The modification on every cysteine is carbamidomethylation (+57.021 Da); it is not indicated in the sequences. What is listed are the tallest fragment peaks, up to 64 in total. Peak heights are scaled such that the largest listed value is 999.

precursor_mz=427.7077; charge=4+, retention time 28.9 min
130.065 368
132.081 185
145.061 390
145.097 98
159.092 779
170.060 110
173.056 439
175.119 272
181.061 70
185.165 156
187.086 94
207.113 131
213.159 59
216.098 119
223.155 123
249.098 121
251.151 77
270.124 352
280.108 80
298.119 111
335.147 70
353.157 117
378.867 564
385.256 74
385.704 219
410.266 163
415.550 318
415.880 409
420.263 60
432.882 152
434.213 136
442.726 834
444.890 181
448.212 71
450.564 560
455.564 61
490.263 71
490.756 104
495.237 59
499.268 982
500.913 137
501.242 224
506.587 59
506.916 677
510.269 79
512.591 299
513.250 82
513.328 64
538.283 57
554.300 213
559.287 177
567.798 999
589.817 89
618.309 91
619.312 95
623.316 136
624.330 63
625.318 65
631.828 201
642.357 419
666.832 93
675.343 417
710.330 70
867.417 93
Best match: [Carbamyl]-EWSQHINGASHSRR (99%)
Mods: carbamylation on the N-terminus; Elemental formula: C70H106N28O23; Theoretical neutral mass: 1706.7986 Da; Precursor mass error: +1.8 ppm; Bonds covered: 8 of 13; Protein's organism: Homo sapiens; Stretches of unproven order: G8-R13
Fragment assignments: a1+ = 145.061, W immonium = 159.092, b1+ = 173.056, y1+ = 175.119, internal SQ = 216.098, internal HI-CO = 223.155, internal HI = 251.151, internal SQH-H2O = 335.147, internal SQH = 353.157, y10+++ = 378.867, y7++ = 385.704, y8-NH3++ = 434.213, y8++ = 442.726, y12+++ = 450.564, y9-H2O++ = 490.263, y9-NH3++ = 490.756, y9++ = 499.268, y13+++ = 512.591, y4-NH3+ = 538.283, y10-NH3++ = 559.287, y10++ = 567.798, y11-NH3++ = 623.316, y5-H2O+ = 624.330, y5-NH3+ = 625.318, y11++ = 631.828, y12-NH3++ = 666.832, y12++ = 675.343, y8-NH3+ = 867.417

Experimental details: In terms of species, the sample is from Homo sapiens. The sample: strain: U2OS; treatment: untreated; time: 0 h; extract: His10-SUMO-2 conjugate purification (denaturing). Cleavage enzyme: trypsin. The fragmentation method was HCD.